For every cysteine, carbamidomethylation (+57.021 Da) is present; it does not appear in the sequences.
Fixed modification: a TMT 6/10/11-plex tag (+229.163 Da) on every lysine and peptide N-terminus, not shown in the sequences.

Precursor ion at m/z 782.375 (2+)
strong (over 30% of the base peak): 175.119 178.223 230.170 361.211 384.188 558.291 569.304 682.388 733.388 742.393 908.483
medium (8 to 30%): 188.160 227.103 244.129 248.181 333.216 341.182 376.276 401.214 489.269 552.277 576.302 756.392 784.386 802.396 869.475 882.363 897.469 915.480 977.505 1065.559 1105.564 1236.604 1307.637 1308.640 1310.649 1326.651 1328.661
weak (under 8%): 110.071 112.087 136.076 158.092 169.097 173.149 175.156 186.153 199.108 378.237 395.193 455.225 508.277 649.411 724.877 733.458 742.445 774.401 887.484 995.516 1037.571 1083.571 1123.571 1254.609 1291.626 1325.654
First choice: MQS[Phospho]PELPAPER
Confidence in the match: 99%
Not ruled out: none
Elemental formula: C61[13C]4H108N16[15N]O23PS | Share of listed intensity explained: 60% | Cleavages seen: 7 of 10 | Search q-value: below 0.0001 | Precursor neutral mass: 1562.735 Da | Order taken from the database: P4-E5, P7-A8, P9-E10
Peak annotations: {"112.087": "imm R-NH3", "158.092": "y1-NH3", "169.097": "internal PA", "175.119": "y1", "199.108": "internal PE-CO", "227.103": "internal PE", "230.170": "intact tag", "333.216": "a1", "361.211": "b1", "384.188": "y3-NH3", "395.193": "internal PAPE", "401.214": "y3", "455.225": "y4-NH3", "489.269": "b2", "508.277": "internal PELPA", "552.277": "y5-NH3", "558.291": "b3-H3PO4", "569.304": "y5", "682.388": "y6", "733.388": "p-H3PO4++", "784.386": "b5-H3PO4", "882.363": "b5", "897.469": "b6-H3PO4", "908.483": "y8", "977.505": "y9-H3PO4", "1065.559": "b8-H3PO4", "1105.564": "y10-H3PO4"}

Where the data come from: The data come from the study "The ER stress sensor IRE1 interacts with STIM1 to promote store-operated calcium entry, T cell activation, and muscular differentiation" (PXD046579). Organism of origin: Mus musculus. Phosphoproteomic comparison of IRE1 knockout mouse embryonic fibroblasts with knockout cells re-expressing HA-tagged IRE1, grown in 25 mM glucose medium. Biological replicates of both genotypes were TMT-labelled, pooled and analysed in a single multiplexed run after phosphopeptide enrichment. Digestion: trypsin. Spectra from Orbitrap Fusion Lumos, fragmentation method HCD.